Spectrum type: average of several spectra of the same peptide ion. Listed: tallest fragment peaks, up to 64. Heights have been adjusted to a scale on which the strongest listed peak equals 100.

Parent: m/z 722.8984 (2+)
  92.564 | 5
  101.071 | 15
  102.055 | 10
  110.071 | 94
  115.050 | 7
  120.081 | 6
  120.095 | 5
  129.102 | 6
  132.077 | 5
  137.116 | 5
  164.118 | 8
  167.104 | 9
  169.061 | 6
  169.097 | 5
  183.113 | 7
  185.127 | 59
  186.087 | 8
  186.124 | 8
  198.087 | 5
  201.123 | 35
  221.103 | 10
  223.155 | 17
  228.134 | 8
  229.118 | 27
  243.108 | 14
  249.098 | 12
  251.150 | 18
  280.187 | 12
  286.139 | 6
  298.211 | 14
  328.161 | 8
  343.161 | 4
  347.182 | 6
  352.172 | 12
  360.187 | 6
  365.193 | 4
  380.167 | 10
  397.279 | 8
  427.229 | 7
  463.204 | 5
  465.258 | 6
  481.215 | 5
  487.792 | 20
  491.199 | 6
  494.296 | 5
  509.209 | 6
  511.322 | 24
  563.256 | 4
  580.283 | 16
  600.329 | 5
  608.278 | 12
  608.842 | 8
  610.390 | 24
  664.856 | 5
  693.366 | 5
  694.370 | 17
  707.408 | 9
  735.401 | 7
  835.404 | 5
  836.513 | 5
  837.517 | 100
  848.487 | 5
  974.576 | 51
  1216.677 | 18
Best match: VEGGQHLNVNVLR(+10), probability 99%
PTMs: a heavy SILAC label on R13; Chemical formula: C55[13C]6H103N17[15N]4O19; Calculated monoisotopic mass: 1443.7822 Da; Cleavages seen: 10 of 12; Organism: Escherichia coli; Stretches of unproven order: V1-E2, L7-N8
Interpreted peaks:
y7: 837.52
immonium H: 110.07
y1: 185.13
y8: 974.58
a2: 201.12
b2: 229.12
y4: 511.32
y5: 610.39
y8^2+: 487.79
y11: 1216.68
internal-HL: 251.15
internal-HL-28: 223.16
a6: 580.28
immonium Q: 101.07
internal-GGQ: 243.11
y2: 298.21
b6: 608.28
internal-GGQH: 380.17
immonium E: 102.06
y6-17: 707.41
internal-GQ: 186.09
internal-NVN: 328.16
internal-LN: 228.13
y3: 397.28
y11^2+: 608.84
internal-GG: 115.05
internal-NVNV: 427.23
b3: 286.14
b8: 835.40
y4-17: 494.30
y11-17^2+: 600.33
y12-17^2+: 664.86
b4: 343.16
internal-HLN: 365.19

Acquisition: The material is from Escherichia coli. Peptides were fragmented with HCD.